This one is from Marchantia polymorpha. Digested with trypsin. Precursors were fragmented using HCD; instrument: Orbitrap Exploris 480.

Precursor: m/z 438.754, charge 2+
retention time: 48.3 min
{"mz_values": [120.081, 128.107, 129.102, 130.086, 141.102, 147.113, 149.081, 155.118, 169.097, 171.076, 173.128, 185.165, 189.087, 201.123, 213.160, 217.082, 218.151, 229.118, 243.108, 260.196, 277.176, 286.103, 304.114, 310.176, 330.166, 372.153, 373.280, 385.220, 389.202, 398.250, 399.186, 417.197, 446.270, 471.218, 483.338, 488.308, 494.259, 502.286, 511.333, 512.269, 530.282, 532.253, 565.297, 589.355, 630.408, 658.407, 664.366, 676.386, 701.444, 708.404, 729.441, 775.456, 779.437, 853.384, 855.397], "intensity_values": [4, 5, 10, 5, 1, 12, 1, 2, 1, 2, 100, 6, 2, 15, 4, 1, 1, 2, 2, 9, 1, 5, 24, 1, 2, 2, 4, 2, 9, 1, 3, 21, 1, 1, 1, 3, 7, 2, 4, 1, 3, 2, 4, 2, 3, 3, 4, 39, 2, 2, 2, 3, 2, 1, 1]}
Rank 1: TVSTDLIK
Probability correct: 99%
Modified residues: none; Species: Marchantia polymorpha; Order not shown by the fragments: none
Interpreted peaks: 147.113 is y1+ +K | 260.196 is y2+ +I | 373.280 is y3+ +L | 488.308 is y4+ +D | 589.355 is y5+ +T | 676.386 is y6+ +S | 775.456 is y7+ +V | 201.123 is b2+ +TV | 389.202 is b4+ +ST | 129.102 is y1-H2O+ | 130.086 is y1-NH3+ | 173.128 is a2+ | 171.076 is internal ST-H2O | 189.087 is internal ST | 217.082 is internal TD | 229.118 is internal DL | 286.103 is internal STD-H2O | 304.114 is internal STD | 330.166 is internal TDL | 417.197 is internal STDL